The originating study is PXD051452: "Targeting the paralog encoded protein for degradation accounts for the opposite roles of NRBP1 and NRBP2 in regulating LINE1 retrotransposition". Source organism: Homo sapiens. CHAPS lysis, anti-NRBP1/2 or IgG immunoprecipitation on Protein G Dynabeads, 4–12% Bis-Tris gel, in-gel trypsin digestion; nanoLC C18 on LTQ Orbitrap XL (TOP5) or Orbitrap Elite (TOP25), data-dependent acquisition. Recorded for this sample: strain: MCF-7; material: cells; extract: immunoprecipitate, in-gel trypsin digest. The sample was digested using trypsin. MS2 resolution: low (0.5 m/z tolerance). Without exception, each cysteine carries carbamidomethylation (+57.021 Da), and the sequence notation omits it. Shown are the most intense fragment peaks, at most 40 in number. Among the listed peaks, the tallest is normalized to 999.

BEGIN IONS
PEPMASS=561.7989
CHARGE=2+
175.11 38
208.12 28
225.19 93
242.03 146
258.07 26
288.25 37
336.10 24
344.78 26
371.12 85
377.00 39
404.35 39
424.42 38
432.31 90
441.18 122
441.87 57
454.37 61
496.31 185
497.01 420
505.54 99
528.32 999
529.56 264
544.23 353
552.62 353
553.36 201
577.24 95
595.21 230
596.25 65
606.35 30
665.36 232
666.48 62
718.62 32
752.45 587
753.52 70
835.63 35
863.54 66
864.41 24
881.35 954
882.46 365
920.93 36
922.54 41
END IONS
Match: IQESHPE[Methyl]LR
Match probability: 90%
Theoretical neutral mass: 1121.5829 Da
From protein: Sideroflexin-1 (SFXN1, Q9H9B4)
Location: 306-314
Taxon: Homo sapiens
Measured neutral mass: 1121.583 Da
Annotation: y1 = 175.11; y2 = 288.25; y4 = 528.32; y5 = 665.36; y6 = 752.45; y7 = 881.35; y8^2 = 505.54; b2 = 242.03; b3 = 371.12; b5 = 595.21; y7-H2O^2 = 432.31; y8-H2O^2 = 496.31; b2-NH3 = 225.19; b5-H2O = 577.24; b4-NH3 or y7^2 = 441.18; precursor-H2O^2 = 552.62; b5+i = 596.25; y5+i = 666.48; y6+i = 753.52; y7+i = 882.46